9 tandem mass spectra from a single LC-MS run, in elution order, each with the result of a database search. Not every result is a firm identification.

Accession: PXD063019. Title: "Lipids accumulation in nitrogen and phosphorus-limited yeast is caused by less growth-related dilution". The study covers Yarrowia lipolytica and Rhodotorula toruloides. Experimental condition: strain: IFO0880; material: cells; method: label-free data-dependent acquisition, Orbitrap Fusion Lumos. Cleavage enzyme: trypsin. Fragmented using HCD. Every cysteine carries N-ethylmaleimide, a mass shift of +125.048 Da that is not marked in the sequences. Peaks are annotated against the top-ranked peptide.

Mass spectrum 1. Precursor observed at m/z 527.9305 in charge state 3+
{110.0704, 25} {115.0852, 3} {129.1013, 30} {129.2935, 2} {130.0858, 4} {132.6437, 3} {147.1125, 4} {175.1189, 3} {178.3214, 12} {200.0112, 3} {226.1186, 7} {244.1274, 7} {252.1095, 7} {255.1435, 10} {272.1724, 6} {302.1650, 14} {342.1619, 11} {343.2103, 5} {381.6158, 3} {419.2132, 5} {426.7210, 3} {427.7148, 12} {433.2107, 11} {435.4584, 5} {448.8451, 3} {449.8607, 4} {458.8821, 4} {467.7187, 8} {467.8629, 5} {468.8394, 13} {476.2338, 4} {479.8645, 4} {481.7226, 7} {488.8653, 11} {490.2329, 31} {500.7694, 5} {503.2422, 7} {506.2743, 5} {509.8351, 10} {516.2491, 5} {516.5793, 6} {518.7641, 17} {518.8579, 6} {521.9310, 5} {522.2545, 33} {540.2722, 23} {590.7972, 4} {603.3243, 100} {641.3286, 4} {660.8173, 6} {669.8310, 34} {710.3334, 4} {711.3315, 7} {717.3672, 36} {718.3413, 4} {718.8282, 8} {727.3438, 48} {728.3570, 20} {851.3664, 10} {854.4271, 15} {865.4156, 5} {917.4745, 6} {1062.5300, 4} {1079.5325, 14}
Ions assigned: none made
Suggested sequence: no confident match

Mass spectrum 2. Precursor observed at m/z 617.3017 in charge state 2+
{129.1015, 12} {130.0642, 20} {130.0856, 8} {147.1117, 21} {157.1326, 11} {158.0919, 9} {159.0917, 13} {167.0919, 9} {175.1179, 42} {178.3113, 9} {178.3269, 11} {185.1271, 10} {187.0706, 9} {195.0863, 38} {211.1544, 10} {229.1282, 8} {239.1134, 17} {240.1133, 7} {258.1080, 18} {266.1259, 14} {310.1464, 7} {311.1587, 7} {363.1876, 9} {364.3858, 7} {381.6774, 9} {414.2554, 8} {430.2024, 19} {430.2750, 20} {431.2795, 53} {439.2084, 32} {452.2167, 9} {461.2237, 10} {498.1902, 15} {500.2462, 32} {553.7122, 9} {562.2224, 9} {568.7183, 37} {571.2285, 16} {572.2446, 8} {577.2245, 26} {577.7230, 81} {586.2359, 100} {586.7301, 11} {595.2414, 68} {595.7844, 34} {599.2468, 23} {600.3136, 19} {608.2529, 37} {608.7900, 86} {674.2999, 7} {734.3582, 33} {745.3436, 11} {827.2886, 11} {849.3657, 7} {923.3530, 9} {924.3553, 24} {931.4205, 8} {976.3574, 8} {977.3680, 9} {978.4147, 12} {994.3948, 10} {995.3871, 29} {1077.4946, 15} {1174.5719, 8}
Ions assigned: 158.0919 = y1-NH3 | 159.0917 = imm(W) | 175.1179 = y1 | 500.2462 = b4 | 608.7900 = p-NH3++ | 674.2999 = b6 | 734.3582 = y7 | 745.3436 = b7 | 849.3657 = y8 | 931.4205 = b8 | 978.4147 = y9 | 1077.4946 = y10
Suggested sequence: RVEDSSAWAGR (confidence 95%)

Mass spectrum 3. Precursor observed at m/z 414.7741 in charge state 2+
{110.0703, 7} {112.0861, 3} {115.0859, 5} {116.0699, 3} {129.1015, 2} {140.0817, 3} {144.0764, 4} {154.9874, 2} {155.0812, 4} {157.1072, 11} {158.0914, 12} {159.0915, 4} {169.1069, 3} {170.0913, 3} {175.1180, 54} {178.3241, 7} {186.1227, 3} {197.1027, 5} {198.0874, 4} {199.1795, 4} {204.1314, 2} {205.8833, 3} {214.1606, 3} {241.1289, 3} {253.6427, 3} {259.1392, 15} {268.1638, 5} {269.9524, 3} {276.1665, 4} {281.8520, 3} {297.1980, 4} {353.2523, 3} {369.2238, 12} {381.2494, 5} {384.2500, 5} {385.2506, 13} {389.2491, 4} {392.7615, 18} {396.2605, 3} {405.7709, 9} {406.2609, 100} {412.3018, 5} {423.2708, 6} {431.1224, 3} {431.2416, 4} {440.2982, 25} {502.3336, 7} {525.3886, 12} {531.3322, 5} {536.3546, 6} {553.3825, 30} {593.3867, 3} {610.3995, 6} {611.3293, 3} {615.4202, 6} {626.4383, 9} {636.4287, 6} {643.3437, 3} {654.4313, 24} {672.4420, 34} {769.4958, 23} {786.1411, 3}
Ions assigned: 112.0861 = imm(R-NH3) | 157.1072 = y1-H2O | 158.0914 = y1-NH3 | 175.1180 = y1 | 197.1027 = b2-NH3 | 259.1392 = y2-NH3 | 276.1665 = y2 | 389.2491 = y3 | 405.7709 = p-H2O++ | 406.2609 = p-NH3++ | 412.3018 = a4 | 423.2708 = b4-NH3 | 440.2982 = b4 | 502.3336 = y4 | 525.3886 = a5 | 536.3546 = b5-NH3 | 553.3825 = b5 | 615.4202 = y5 | 626.4383 = a6 | 654.4313 = b6 | 672.4420 = y6
Suggested sequence: RGLLITR (confidence 98%)

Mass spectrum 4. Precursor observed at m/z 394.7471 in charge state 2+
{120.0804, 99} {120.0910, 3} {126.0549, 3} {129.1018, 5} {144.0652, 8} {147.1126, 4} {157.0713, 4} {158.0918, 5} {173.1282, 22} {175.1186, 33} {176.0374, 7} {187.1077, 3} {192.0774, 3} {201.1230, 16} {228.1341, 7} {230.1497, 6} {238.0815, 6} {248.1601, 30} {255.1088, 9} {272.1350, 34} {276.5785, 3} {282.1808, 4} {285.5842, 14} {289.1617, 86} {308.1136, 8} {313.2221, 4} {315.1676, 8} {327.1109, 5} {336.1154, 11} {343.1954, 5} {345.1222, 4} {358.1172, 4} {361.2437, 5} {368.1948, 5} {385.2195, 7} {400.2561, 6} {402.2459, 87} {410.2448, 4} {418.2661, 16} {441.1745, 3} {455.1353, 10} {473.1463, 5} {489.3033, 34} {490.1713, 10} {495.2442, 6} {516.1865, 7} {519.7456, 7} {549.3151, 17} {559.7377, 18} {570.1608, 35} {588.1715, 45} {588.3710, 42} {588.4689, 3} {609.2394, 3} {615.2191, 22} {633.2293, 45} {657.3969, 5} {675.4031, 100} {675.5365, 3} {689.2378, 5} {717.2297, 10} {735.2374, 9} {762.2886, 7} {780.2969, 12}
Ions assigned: 129.1018 = y1-H2O | 147.1126 = y1 | 173.1282 = a2 | 201.1230 = b2 | 228.1341 = int(VAG) | 230.1497 = y2-H2O | 248.1601 = y2 | 282.1808 = b3-H2O | 315.1676 = int(SVAG) | 343.1954 = int(AGIT) | 361.2437 = y3 | 400.2561 = y4-H2O | 418.2661 = y4 | 489.3033 = y5 | 588.3710 = y6 | 657.3969 = y7-H2O | 675.4031 = y7
Suggested sequence: ISVAGITK (confidence 99%)

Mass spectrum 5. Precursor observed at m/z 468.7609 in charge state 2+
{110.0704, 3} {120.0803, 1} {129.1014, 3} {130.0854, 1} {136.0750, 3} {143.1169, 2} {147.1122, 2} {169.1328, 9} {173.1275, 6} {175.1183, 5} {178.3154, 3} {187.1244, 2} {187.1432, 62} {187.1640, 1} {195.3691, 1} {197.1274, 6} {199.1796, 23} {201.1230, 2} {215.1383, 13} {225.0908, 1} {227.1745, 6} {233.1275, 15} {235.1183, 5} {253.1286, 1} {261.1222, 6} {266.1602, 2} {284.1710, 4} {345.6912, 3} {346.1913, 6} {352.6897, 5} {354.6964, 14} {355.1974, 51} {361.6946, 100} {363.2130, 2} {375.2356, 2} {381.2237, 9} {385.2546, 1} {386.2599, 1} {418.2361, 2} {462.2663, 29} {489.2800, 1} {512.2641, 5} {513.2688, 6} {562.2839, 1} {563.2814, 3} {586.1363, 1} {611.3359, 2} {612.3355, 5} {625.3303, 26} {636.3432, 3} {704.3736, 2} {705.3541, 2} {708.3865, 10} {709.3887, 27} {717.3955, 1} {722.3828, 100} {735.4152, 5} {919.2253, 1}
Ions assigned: 136.0750 = imm(Y) | 173.1275 = int(SL-CO) | 175.1183 = y1 | 187.1432 = a2 | 197.1274 = b2-H2O | 201.1230 = int(SL) | 215.1383 = b2 | 233.1275 = int(PY-CO) | 261.1222 = int(PY) | 352.6897 = y6-H2O++ | 361.6946 = y6++ | 375.2356 = y3 | 418.2361 = y7++ | 462.2663 = y4 | 562.2839 = b5 | 625.3303 = y5 | 704.3736 = y6-H2O | 705.3541 = y6-NH3 | 722.3828 = y6
Suggested sequence: TLPYSSLR (confidence 95%)
Probably mixed in: LLPVMPHK, charge 2, m/z 467.78; its peaks: 147.1122 = y1 | 227.1745 = b2 | 284.1710 = y2 | 381.2237 = y3 | 512.2641 = y4 | 611.3359 = y5 | 708.3865 = y6

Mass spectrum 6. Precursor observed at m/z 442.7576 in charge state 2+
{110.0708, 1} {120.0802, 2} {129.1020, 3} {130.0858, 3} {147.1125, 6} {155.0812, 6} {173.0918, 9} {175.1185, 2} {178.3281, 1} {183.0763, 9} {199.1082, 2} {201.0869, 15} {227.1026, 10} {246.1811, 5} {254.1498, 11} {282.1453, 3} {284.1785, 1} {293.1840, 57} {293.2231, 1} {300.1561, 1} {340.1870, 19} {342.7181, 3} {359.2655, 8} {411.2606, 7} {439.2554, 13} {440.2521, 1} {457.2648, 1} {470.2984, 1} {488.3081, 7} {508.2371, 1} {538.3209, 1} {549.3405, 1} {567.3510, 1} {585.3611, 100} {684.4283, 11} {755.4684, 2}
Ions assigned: 129.1020 = y1-H2O | 130.0858 = y1-NH3 | 147.1125 = y1 | 173.0918 = a2 | 183.0763 = b2-H2O | 201.0869 = b2 | 282.1453 = b3-H2O | 284.1785 = y5-H2O++ | 293.1840 = y5++ | 300.1561 = b3 | 342.7181 = y6++ | 439.2554 = int(PLDL) | 470.2984 = y4-H2O | 488.3081 = y4 | 567.3510 = y5-H2O | 585.3611 = y5 | 684.4283 = y6 | 755.4684 = y7
Suggested sequence: EAVPLDLK (confidence 50%); EAVLPDLK (confidence 15%)
The order of two neighbouring residues is in doubt.

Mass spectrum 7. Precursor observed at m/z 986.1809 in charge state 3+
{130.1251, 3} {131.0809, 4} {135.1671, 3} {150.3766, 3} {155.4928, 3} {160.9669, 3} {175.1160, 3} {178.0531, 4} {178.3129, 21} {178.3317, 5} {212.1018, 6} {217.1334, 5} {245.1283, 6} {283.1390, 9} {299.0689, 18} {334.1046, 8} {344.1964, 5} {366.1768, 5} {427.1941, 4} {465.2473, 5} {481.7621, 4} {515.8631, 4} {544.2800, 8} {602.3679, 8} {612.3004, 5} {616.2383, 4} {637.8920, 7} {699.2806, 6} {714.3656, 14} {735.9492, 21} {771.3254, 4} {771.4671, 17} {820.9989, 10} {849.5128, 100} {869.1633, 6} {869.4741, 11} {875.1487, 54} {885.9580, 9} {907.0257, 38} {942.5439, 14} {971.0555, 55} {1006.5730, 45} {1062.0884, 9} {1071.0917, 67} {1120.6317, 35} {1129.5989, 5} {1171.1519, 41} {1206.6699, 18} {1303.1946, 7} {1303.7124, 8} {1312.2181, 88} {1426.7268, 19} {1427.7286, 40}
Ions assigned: none made
Suggested sequence: unknown

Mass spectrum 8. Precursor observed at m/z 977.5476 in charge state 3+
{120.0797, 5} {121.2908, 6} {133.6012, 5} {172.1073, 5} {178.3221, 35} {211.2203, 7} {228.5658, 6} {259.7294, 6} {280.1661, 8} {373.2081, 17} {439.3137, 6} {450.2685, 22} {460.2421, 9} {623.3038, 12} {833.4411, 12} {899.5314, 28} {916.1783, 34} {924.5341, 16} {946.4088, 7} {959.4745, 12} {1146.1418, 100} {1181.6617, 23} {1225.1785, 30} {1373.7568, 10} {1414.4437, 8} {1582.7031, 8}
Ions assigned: 450.2685 = y9++ | 899.5314 = y9 | 916.1783 = y28+++ | 924.5341 = y18++ | 1146.1418 = y23++ | 1181.6617 = y24++ | 1225.1785 = y25++ | 1373.7568 = y28++
Suggested sequence: ALPSLSAPTSSAPSRIPTPSLPPPPPPVAK (confidence 60%)

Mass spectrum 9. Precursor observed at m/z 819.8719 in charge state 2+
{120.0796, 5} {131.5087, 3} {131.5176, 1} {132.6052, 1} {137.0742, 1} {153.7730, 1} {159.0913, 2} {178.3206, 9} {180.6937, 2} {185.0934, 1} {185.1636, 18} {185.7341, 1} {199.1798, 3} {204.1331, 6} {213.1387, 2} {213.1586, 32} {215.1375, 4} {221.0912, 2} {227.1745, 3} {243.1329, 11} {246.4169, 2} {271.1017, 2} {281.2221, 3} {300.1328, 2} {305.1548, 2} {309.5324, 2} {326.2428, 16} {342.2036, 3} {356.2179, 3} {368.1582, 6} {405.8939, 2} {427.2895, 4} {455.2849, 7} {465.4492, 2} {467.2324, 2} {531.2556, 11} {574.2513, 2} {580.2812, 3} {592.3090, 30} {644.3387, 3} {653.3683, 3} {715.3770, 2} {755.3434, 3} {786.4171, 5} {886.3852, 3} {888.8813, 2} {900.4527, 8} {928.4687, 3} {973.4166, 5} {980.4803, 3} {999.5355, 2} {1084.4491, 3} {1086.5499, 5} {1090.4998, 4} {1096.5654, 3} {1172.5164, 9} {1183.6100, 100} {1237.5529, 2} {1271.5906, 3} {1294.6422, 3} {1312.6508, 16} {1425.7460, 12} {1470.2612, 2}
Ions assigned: 120.0796 = imm(F) | 159.0913 = imm(W) | 221.0912 = b2 | 271.1017 = y2 | 368.1582 = b3 | 467.2324 = b4 | 755.3434 = y6 | 886.3852 = y7 | 973.4166 = y8 | 1084.4491 = y9-NH3 | 1172.5164 = y10 | 1271.5906 = y11
Suggested sequence: YGFVAQSMGLQWHD (confidence 90%)